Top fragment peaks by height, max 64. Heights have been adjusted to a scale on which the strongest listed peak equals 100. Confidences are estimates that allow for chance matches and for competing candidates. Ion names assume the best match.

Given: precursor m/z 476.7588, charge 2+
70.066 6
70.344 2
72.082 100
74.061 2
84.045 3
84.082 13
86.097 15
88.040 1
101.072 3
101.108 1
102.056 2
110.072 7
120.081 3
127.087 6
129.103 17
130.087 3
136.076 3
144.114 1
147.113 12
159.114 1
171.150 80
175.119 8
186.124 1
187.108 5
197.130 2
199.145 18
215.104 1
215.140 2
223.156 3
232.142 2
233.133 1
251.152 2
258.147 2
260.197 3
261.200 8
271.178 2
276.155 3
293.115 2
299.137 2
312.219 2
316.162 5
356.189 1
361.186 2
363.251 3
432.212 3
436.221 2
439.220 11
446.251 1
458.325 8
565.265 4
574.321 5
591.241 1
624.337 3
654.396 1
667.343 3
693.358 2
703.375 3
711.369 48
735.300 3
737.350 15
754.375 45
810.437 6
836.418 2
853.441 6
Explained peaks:
147.113 y1 +K
276.155 y2 +E
439.220 y3 +Y
667.343 y5 +GK(+43.01)
754.375 y6 +S
853.441 y7 +V
199.145 b2 +VV
129.103 y1-H2O
130.087 y1-NH3
258.147 y2-H2O
737.350 y6-NH3
836.418 y7-NH3
171.150 a2
159.114 internal-VS-CO
187.108 internal-VS
293.115 internal-YE
316.162 internal-SGK(+43.01)
72.082 Imm-V
84.045 Imm-E-H2O
84.082 Imm-K-NH3
101.108 Imm-K
102.056 Imm-E
136.076 Imm-Y
Call: VVSGK(+43.01)YEK (probable, 85%)
Chemical formula: C42H69N11O14; Precursor mass error: +0.5 ppm; Precursor neutral mass: 951.503 Da; Order not shown by the fragments: G4-K5

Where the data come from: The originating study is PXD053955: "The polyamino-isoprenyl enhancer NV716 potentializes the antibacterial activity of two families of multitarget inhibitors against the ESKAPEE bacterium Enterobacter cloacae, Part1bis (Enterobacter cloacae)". Species sampled: Enterobacter cloacae. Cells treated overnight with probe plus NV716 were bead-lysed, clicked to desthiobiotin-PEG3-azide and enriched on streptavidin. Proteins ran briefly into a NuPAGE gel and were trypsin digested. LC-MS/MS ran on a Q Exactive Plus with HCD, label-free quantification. Recorded for this sample: strain: ATCC 23355; material: cell lysate; extract: streptavidin enrichment of click-labelled proteins. The peptides result from digestion with trypsin. Recorded on Q Exactive Plus. Peaks come from MaxQuant's processed lists, in which most multiply charged fragments are given as 1+.